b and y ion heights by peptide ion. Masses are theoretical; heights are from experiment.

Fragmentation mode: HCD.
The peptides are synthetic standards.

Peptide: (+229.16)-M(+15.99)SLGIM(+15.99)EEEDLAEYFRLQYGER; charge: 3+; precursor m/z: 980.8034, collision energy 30
175.119 6 y(1)
377.206 3 b(1)
577.322 1 b(3)
616.315 4 y(9)++
747.427 3 b(5)
765.389 1 y(6)
772.896 13 y(12)++
830.410 3 y(13)++
894.931 1 y(14)++
959.453 100 y(15)++
1282.602 1 y(21)++
1360.664 3 y(10)

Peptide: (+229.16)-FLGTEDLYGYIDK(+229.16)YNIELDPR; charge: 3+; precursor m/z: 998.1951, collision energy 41
175.119 29 y(1)
272.172 100 y(2)
377.239 13 b(1)
490.323 7 b(2)
500.283 1 y(4)
547.344 3 b(3)
648.392 3 b(4)
688.890 1 y(9)++
777.434 3 b(5)
892.461 26 b(6)
987.535 2 b(13)++
1005.545 8 b(7)
1069.067 1 b(14)++
1126.088 2 b(15)++
1168.609 6 b(8)
1225.630 5 b(9)
1388.694 2 b(10)
1616.805 3 b(12)

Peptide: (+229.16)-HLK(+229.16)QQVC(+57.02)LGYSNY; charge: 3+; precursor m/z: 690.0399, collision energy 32
182.081 12 y(1)
296.124 11 y(2)
367.229 4 b(1)
383.156 4 y(3)
419.289 3 b(3)++
480.313 5 b(2)
483.318 7 b(4)++
547.348 24 b(5)++
596.882 40 b(6)++
676.897 47 b(7)++
733.439 33 b(8)++
761.950 100 b(9)++
843.482 35 b(10)++
886.998 15 b(11)++
944.019 18 b(12)++
1192.757 1 b(6)

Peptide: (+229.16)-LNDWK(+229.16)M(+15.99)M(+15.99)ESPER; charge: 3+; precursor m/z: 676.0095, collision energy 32
175.119 51 y(1)
343.254 13 b(1)
401.214 9 y(3)
457.297 8 b(2)
488.246 36 y(4)
558.334 26 b(5)++
572.324 100 b(3)
617.289 6 y(5)
631.852 8 b(6)++
727.852 25 y(9)++
758.403 4 b(4)
764.324 3 y(6)
769.891 9 b(8)++
785.366 2 y(10)++
813.407 9 b(9)++
842.387 3 y(11)++
861.933 5 b(10)++
926.455 10 b(11)++

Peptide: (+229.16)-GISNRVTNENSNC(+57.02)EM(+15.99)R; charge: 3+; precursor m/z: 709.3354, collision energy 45
175.119 100 y(1)
287.192 42 b(1)
306.117 3 y(4)++
322.154 9 y(2)
379.230 27 b(5)++
400.276 82 b(2)
428.764 4 b(6)++
479.288 11 b(7)++
487.308 42 b(3)
536.309 24 b(8)++
600.830 43 b(9)++
601.351 62 b(4)
657.852 48 b(10)++
701.368 26 b(11)++
757.452 7 b(5)
758.389 46 b(12)++
838.405 12 b(13)++
902.926 7 b(14)++
1200.653 6 b(9)

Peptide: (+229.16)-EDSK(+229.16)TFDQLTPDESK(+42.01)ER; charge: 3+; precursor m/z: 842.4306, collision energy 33
175.119 14 y(1)
304.162 1 y(2)
359.213 5 b(1)
451.714 5 y(7)++
459.768 5 b(4)++
474.240 18 b(2)
502.238 2 y(8)++
510.292 5 b(5)++
561.299 10 y(4)
583.827 8 b(6)++
641.340 100 b(7)++
690.342 22 y(5)
705.369 26 b(8)++
761.911 25 b(9)++
805.369 2 y(6)
812.435 27 b(10)++
902.421 25 y(7)
918.475 11 b(12)++
982.996 4 b(13)++
1003.469 9 y(8)
1026.526 9 y(15)++
1084.039 2 y(16)++
1116.553 3 y(9)
1176.086 5 b(16)++
1244.612 11 y(10)
1281.673 1 b(7)
1359.639 2 y(11)

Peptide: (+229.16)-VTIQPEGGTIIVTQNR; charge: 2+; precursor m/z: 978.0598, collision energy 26
175.119 7 y(1)
289.162 3 y(2)
329.239 54 b(1)
417.220 4 y(3)
430.286 36 b(2)
518.268 11 y(4)
543.370 49 b(3)
617.337 7 y(5)
642.849 2 y(12)++
671.429 100 b(4)
730.421 6 y(6)
843.505 2 y(7)
897.524 9 b(6)
1001.574 2 y(9)
1011.567 2 b(8)
1058.595 7 y(10)
1112.615 1 b(9)
1225.699 2 b(10)
1284.691 21 y(12)
1338.783 2 b(11)
1412.749 4 y(13)